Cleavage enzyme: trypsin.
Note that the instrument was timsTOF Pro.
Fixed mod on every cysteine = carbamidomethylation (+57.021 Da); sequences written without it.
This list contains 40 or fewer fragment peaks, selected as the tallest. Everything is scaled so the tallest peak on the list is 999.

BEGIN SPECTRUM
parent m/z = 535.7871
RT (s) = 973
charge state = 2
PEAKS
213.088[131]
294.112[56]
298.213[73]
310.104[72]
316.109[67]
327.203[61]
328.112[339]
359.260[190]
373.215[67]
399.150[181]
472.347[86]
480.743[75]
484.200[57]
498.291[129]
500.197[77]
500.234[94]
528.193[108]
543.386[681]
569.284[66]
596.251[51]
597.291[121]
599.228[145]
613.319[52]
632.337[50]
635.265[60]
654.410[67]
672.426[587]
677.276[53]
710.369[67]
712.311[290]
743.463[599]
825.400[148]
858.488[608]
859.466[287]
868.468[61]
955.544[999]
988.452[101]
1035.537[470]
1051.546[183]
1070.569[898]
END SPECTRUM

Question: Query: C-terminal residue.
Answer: Lysine, i.e. K.

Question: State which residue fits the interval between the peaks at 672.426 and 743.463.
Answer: Measured gap 71.037 versus residue mass 71.037: a match to alanine (A).

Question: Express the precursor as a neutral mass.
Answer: 1069.560 Da, found by subtracting 1.00728 from the m/z and multiplying the difference by 2.

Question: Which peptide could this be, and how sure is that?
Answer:
- DPDAEALLVK, probability 99%

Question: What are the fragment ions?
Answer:
- 213.088: b2
- 298.213: int ALL
- 310.104: b3-H2O
- 328.112: b3
- 359.260: y3
- 399.150: b4
- 472.347: y4
- 484.200: int PDAEA
- 500.197: a5
- 528.193: b5
- 543.386: y5
- 599.228: b6
- 654.410: y6-H2O
- 672.426: y6
- 712.311: b7
- 743.463: y7
- 825.400: b8
- 858.488: y8
- 955.544: y9
- 1070.569: precursor

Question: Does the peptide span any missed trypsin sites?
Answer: Zero.

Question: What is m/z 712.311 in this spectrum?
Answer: mz=712.311; ion=b7; description=the first 7 residues (DPDAEAL), charge 1+

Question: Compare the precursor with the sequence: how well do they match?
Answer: The calculated m/z comes out at 535.7900, for an error of -5.5 ppm.